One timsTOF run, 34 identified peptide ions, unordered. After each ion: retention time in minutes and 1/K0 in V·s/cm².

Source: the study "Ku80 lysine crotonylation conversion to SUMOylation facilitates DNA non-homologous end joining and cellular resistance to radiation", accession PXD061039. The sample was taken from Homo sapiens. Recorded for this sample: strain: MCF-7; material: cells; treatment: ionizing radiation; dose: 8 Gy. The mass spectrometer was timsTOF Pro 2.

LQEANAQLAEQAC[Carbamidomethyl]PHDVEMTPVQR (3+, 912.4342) RT 32.8 min; 1/K0 = 1.022
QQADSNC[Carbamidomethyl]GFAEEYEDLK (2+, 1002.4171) RT 34.9 min; 1/K0 = 1.167
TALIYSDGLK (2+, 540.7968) RT 28.9 min; 1/K0 = 0.878
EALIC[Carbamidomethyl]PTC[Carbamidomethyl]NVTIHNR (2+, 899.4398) RT 24.6 min; 1/K0 = 1.110
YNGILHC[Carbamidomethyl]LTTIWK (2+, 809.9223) RT 60.9 min; 1/K0 = 1.104
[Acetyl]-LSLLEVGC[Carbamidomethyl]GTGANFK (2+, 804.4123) RT 60.6 min; 1/K0 = 1.047
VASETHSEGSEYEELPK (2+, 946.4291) RT 12.6 min; 1/K0 = 1.140
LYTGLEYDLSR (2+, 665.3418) RT 41.3 min; 1/K0 = 0.960
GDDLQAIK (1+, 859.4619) RT 10.2 min; 1/K0 = 1.208
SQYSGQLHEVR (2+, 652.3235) RT 6.5 min; 1/K0 = 0.983
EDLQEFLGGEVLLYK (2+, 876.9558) RT 79.0 min; 1/K0 = 1.135
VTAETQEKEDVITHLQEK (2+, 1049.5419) RT 17.4 min; 1/K0 = 1.224
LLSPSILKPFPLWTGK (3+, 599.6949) RT 74.7 min; 1/K0 = 0.909
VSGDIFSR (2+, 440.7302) RT 17.7 min; 1/K0 = 0.791
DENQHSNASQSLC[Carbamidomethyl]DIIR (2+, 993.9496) RT 30.2 min; 1/K0 = 1.139
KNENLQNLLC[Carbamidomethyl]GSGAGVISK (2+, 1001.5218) RT 41.4 min; 1/K0 = 1.169
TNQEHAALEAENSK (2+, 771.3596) RT 3.9 min; 1/K0 = 1.008
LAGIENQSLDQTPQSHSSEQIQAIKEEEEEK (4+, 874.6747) RT 32.6 min; 1/K0 = 1.086
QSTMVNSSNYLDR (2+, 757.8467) RT 20.3 min; 1/K0 = 1.028
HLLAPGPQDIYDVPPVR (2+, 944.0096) RT 48.9 min; 1/K0 = 1.161
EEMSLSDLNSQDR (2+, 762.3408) RT 28.0 min; 1/K0 = 1.008
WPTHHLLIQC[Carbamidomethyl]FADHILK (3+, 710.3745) RT 53.9 min; 1/K0 = 0.972
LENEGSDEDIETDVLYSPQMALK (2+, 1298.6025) RT 63.8 min; 1/K0 = 1.334
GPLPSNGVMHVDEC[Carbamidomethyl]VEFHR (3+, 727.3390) RT 36.5 min; 1/K0 = 0.969
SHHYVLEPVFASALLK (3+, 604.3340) RT 53.6 min; 1/K0 = 0.816
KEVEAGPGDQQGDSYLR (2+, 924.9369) RT 11.7 min; 1/K0 = 1.104
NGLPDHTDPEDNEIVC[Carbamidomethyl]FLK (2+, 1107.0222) RT 54.7 min; 1/K0 = 1.223
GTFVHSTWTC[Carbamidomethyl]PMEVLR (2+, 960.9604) RT 50.6 min; 1/K0 = 1.171
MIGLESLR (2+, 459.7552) RT 36.8 min; 1/K0 = 0.834
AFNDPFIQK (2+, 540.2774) RT 35.1 min; 1/K0 = 0.852
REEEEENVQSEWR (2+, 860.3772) RT 10.6 min; 1/K0 = 1.040
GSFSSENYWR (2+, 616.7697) RT 24.5 min; 1/K0 = 0.921
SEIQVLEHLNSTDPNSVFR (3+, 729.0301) RT 55.4 min; 1/K0 = 0.902
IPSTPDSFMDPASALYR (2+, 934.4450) RT 62.9 min; 1/K0 = 1.131